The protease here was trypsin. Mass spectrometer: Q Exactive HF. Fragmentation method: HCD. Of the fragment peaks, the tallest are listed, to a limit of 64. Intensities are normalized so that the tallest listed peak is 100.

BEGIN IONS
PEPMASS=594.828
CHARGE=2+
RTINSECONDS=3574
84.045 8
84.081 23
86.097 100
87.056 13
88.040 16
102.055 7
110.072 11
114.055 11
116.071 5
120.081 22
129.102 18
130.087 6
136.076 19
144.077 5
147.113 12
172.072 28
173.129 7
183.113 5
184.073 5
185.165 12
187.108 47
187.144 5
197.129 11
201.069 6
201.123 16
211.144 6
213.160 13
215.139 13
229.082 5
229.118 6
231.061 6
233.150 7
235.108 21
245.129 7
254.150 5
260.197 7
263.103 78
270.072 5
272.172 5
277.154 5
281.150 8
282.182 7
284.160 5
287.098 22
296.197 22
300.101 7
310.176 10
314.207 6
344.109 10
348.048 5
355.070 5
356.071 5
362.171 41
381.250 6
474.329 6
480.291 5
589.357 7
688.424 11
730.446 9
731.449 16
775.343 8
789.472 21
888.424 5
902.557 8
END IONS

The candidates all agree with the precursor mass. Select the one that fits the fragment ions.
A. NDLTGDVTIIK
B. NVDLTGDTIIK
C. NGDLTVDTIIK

Selected: C, NGDLTVDTIIK.

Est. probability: 0.99
What each peak is: y1 147.113; y2 260.197; y4 474.329; y5 589.357; y6 688.424; y7 789.472; y8 902.557; b2 172.072; b3 287.098; y1-H2O 129.102; y1-NH3 130.087; b3-NH3 270.072; a1 87.056; a2 144.077; int LTV-H2O 296.197; int LTV 314.207; imm. K-NH3 84.081; imm. L/I 86.097; imm. D 88.040